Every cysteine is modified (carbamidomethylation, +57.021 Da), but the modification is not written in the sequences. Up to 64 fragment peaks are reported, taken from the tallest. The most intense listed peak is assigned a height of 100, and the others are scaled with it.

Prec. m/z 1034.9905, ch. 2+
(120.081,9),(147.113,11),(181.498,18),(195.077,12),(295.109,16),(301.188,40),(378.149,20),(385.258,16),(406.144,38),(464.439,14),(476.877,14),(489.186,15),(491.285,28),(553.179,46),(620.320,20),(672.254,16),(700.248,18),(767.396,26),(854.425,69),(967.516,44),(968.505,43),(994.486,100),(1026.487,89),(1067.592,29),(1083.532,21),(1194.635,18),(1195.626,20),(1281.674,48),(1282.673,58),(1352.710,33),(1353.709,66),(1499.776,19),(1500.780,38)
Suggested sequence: QM[Oxidation]FM[Oxidation]FASQVLSFESSGIK
ID confidence: 0.99
Molecular formula: C92H141N21O29S2 | Bond coverage: 10 of 17 | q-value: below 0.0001 | Protein: ABC transporter B member 28 (KIW84_013051, A0A9D5GX69) | Protein positions: 311-328 | Taxon: Pisum sativum
Assigned peaks: 120.081 imm. F; 147.113 y1; 406.144 b3-NH3; 491.285 y5; 553.179 b4-NH3; 620.320 y6; 700.248 b5-NH3; 767.396 y7; 854.425 y8; 967.516 y9; 1026.487 prec-NH3²⁺; 1194.635 y11; 1281.674 y12; 1282.673 y12+i; 1352.710 y13; 1499.776 y14

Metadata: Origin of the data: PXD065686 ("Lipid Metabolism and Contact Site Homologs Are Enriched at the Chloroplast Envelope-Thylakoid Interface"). The sample was sourced from Lathyrus oleraceus. The sample: material: chloroplast membrane fraction; extract: sucrose gradient membrane fraction, in-gel tryptic digest. The protease used was trypsin. Data were collected on Orbitrap Eclipse.